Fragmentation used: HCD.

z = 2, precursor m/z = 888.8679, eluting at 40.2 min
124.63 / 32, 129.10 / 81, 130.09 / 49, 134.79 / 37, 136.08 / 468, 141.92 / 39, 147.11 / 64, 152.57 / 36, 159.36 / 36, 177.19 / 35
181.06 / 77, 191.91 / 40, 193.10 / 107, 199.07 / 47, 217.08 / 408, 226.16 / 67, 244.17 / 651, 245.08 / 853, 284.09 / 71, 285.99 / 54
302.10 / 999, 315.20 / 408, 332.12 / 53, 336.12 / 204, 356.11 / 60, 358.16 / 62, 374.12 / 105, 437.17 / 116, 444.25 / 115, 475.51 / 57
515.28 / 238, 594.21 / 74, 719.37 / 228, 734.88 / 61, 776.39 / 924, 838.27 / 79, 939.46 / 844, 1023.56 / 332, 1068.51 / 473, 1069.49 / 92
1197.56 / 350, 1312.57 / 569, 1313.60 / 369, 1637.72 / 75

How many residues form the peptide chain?
Length: 16 residues.

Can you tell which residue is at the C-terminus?
K (lysine).

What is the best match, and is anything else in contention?
DEGYDEEYGGFAEAPK [99%]

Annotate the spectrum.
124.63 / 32 ?, 129.10 / 81 y1-H2O, 130.09 / 49 y1-NH3, 134.79 / 37 ?, 136.08 / 468 Y immonium, 141.92 / 39 ?, 147.11 / 64 y1, 152.57 / 36 ?, 159.36 / 36 ?, 177.19 / 35 ?
181.06 / 77 ?, 191.91 / 40 ?, 193.10 / 107 ?, 199.07 / 47 ?, 217.08 / 408 a2, 226.16 / 67 y2-H2O, 244.17 / 651 y2, 245.08 / 853 b2, 284.09 / 71 b3-H2O, 285.99 / 54 ?
302.10 / 999 b3, 315.20 / 408 y3, 332.12 / 53 ?, 336.12 / 204 internal GYD, 356.11 / 60 internal DEE-H2O, 358.16 / 62 ?, 374.12 / 105 internal DEE, 437.17 / 116 ?, 444.25 / 115 y4, 475.51 / 57 ?
515.28 / 238 y5, 594.21 / 74 ?, 719.37 / 228 y7, 734.88 / 61 ?, 776.39 / 924 y8, 838.27 / 79 b7, 939.46 / 844 y9, 1023.56 / 332 ?, 1068.51 / 473 y10, 1069.49 / 92 ?
1197.56 / 350 y11, 1312.57 / 569 y12, 1313.60 / 369 ?, 1637.72 / 75 ?

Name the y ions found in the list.
y1, y2, y3, y4, y5, y7, y8, y9, y10, y11 and y12.

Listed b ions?
b2, b3 and b7.

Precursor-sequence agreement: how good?
Calc. m/z 888.8654, error +2.8 ppm.